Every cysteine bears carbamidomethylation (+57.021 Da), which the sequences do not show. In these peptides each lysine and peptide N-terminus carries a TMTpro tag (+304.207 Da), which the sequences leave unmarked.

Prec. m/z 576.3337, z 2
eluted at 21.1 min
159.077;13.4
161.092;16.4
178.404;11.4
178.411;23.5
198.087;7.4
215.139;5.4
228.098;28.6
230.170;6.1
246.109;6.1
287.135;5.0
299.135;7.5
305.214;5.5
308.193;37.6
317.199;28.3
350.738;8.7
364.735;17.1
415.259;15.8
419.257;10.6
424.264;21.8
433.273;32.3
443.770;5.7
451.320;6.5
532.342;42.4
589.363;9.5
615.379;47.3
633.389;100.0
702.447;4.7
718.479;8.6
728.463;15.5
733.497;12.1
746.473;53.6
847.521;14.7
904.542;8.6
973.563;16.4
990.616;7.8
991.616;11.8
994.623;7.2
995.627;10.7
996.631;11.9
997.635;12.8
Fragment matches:
- 161.092: y2+ +AA
- 433.273: b1+ +Q
- 532.342: b2+ +V
- 633.389: b3+ +T
- 746.473: b4+ +I
- 847.521: b5+ +T
- 904.542: b6+ +G
- 287.135: y4-H2O+
- 615.379: b3-H2O+
- 728.463: b4-H2O+
- 973.563: b7-H2O+
- 718.479: a4+
- 159.077: internal TG
- 215.139: internal TI
- 228.098: internal TGS-H2O
- 246.109: internal TGS
- 305.214: intact tag
ID: QVTITGSAA 99%
Calculated monoisotopic mass: 1150.6518 Da; Mass error: +0.9 ppm; Neutral mass: 1150.653 Da; Specificity: one end was not made by the enzyme; Residues the ladder does not order: none

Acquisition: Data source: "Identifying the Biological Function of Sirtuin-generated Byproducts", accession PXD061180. Taxonomy: Homo sapiens. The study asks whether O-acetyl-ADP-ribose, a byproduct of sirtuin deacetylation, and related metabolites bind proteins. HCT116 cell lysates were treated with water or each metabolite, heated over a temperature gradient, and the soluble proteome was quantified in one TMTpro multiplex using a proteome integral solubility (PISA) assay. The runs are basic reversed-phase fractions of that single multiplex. The sample: strain: HCT116; material: cell lysate; extract: soluble fraction after 48-58 °C heat gradient; multiplexed treatments: water control, O-acetyl-ADP-ribose, ADP-ribose, nicotinamide, NAD, AMP (1 mM each). Protease for the digest: trypsin. Precursors were fragmented using HCD; instrument: Orbitrap Fusion Lumos.